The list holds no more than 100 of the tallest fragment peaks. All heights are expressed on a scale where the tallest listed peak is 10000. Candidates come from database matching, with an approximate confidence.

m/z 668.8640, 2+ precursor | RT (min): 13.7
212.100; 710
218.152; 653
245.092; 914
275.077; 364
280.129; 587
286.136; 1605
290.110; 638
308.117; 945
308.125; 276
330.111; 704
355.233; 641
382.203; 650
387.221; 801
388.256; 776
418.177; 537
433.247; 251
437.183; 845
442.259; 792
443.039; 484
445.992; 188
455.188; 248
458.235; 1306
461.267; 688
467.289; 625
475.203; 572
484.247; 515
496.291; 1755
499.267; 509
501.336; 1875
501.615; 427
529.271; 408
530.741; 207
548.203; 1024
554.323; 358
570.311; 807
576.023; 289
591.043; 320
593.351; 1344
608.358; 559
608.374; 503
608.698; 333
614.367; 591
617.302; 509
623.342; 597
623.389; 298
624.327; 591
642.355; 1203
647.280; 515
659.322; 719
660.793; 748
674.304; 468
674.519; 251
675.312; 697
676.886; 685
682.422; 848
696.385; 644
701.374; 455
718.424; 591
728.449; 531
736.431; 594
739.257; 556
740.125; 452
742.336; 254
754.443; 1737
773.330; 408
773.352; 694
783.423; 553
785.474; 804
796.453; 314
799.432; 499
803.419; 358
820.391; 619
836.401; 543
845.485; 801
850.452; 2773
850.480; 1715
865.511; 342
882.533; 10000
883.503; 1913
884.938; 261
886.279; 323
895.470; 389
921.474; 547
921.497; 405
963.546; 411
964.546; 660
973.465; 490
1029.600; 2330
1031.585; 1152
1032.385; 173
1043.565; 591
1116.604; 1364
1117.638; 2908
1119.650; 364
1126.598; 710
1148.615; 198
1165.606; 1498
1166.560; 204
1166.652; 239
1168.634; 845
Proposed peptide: (+57.02)-YSFPNVALIQK 50%
Neutral mass: 1335.713 Da
Explained peaks:
| m/z | ion |
|---|---|
| 882.533 | y8 |
| 1029.600 | y9 |
| 501.336 | y4 |
| 458.235 | internal FPNV |
| 437.183 | b3-18 |
| 785.474 | y7 |
| 388.256 | y3 |
| 382.203 | internal PNVA |
| 355.233 | internal LIQ |
| 290.110 | b2-18 |
| 280.129 | a2 |
| 836.401 | b7 |
| 608.374 | internal PNVALI |
| 865.511 | y8-17 |
| 308.125 | b2 |
| 455.188 | b3 |

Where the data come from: The specimen is from Mus musculus. Experimental condition: method: nanoLC-MS/MS, timsTOF Pro. The enzyme used for digestion was trypsin.